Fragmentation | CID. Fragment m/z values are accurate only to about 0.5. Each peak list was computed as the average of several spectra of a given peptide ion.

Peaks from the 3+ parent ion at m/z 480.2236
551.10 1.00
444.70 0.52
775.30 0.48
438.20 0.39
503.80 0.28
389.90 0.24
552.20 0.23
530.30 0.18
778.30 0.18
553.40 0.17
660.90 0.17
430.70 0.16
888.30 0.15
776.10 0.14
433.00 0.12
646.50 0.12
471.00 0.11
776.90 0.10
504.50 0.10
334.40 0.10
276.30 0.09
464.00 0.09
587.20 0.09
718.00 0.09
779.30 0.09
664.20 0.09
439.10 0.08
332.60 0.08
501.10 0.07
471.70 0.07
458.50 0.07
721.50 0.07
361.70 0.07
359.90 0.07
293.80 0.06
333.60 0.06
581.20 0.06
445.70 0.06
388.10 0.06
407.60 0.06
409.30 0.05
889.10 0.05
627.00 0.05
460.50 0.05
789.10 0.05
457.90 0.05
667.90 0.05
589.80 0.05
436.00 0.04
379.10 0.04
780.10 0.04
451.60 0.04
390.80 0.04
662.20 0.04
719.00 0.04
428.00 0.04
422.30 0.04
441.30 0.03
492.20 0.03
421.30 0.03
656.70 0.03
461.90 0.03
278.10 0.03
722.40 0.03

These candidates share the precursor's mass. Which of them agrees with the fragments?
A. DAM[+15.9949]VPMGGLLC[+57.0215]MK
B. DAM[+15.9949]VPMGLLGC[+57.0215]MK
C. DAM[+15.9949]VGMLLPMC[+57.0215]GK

The answer is DAM[+15.9949]VPMGGLLC[+57.0215]MK, option A. Matching the b and y ions to the spectrum gives 20 for A, 14 for B and 7 for C.

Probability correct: 0.99
What each peak is:
y(4)²⁺	276.30
y(2)	278.10
y(7)²⁺	389.90
b(4)	433.00
y(3)	438.20
y(3) iso1	439.10
b(9)²⁺	444.70
y(9)²⁺	503.80
b(5)	530.30
y(4)	551.10
y(4) iso1	552.20
y(12)²⁺	662.20
y(5)	664.20
b(8)	775.30
y(7)	778.30
y(7) iso1	779.30
b(9)	888.30